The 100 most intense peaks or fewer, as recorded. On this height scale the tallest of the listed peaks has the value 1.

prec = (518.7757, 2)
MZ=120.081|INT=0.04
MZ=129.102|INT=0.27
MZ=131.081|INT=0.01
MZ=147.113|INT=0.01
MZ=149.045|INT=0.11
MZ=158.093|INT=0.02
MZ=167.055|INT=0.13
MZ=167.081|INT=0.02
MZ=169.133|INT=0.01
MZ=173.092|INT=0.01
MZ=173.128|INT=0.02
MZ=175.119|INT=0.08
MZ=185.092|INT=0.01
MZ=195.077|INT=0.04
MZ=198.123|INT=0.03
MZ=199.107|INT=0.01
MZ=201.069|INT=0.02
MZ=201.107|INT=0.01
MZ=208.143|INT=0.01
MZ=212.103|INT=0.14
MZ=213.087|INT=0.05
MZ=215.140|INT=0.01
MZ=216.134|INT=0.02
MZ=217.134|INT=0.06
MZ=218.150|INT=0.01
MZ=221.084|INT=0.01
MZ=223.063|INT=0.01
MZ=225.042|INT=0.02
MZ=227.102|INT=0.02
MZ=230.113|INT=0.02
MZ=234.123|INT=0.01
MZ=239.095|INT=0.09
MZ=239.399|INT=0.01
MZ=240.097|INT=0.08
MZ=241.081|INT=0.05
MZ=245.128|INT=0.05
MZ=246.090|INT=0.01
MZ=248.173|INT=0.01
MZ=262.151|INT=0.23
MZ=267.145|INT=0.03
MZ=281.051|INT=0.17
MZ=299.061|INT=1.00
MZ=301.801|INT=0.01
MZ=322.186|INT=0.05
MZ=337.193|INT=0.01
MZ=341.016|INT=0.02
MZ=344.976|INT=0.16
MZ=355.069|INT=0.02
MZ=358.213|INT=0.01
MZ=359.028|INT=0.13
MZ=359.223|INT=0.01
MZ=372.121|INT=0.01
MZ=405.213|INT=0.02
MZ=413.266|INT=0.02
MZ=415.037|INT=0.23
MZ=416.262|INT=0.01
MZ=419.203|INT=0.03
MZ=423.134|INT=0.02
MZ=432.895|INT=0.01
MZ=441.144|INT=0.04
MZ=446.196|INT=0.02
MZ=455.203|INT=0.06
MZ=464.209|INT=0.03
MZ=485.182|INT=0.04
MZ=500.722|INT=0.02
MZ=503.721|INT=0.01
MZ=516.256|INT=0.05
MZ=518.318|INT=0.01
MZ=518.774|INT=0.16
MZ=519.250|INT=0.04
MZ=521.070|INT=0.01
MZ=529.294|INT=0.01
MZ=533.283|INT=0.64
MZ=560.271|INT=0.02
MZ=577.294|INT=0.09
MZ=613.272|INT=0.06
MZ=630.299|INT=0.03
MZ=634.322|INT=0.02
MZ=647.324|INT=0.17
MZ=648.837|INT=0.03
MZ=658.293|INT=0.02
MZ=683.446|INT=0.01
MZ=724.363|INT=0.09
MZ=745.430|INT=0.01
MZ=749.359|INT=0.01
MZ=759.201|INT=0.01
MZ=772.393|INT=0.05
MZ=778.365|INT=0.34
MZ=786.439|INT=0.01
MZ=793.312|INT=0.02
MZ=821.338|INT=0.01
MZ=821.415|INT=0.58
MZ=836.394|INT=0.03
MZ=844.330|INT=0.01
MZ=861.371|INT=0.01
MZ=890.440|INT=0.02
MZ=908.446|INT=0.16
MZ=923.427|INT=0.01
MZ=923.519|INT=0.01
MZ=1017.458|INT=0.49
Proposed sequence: KSPFLSDSR
Confidence: 0.99
Mods: none
Molecular formula: C45H73N13O15
Monoisotopic mass: 1035.5349 Da
Cleavages seen: 7 of 8
Observed mass: 1035.537 Da
Order not fixed by the main ion series: S6-D7
What each peak is:
120.081 → immonium F
158.093 → y(1)-17
175.119 → y(1)
198.123 → b(2)-18
199.107 → b(2)-17
216.134 → b(2)
262.151 → y(2)
358.213 → internal-PFL
446.196 → y(4)-18
464.209 → y(4)
518.774 → prec^2
560.271 → y(5)-17
577.294 → y(5)
724.363 → y(6)
821.415 → y(7)
890.440 → y(8)-18
908.446 → y(8)

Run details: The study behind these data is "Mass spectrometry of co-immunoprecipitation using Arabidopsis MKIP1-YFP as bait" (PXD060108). The origin of the sample is Arabidopsis thaliana. The digest was prepared with trypsin. Instrument used: Q Exactive. Note that fragments of known charge are reported as if singly charged.